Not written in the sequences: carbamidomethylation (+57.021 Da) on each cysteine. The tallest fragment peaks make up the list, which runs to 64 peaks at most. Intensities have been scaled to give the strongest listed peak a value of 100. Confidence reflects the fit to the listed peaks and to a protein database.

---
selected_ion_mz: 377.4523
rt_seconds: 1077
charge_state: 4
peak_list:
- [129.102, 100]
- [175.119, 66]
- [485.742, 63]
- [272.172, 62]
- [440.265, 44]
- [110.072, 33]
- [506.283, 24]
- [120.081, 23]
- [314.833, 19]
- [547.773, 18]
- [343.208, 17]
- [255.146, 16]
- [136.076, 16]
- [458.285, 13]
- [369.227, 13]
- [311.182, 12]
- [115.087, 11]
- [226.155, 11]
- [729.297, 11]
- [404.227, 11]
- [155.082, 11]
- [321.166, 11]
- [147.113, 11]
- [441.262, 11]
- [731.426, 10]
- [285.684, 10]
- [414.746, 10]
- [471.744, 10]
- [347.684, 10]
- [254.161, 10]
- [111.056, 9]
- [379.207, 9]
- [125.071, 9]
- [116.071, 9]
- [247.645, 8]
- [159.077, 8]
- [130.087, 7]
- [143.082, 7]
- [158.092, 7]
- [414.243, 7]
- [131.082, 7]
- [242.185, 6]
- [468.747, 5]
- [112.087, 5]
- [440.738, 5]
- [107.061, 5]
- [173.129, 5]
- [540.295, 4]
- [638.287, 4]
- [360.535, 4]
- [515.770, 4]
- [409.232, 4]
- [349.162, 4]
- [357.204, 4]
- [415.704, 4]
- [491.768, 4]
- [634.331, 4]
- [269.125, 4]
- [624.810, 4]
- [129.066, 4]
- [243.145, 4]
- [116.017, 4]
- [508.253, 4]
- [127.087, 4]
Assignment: LKDEARPCPPAPR
P(correct): 0.99
Modifications: only the fixed ones
Error: +1.9 ppm
Explained intensity: 34%
Backbone bonds with an ion: 7 of 12
Annotation: 175.119 [y1], 272.172 [y2], 343.208 [y3], 440.265 [y4], 242.185 [b2], 357.204 [b6^2], 485.742 [b8^2], 158.092 [y1-17], 254.161 [y2-18], 255.146 [y2-17], 112.087 [R-17 immonium]

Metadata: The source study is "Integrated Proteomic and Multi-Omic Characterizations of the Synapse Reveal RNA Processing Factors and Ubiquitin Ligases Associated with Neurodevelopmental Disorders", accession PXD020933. The study covers Homo sapiens and Mus musculus. Experimental condition: strain: hiPSC-derived induced neurons; material: induced neurons; time: 3 weeks; extract: postsynaptic density fraction. Peptides were generated by digestion with trypsin. The spectra come from Q Exactive, and fragmentation was by HCD.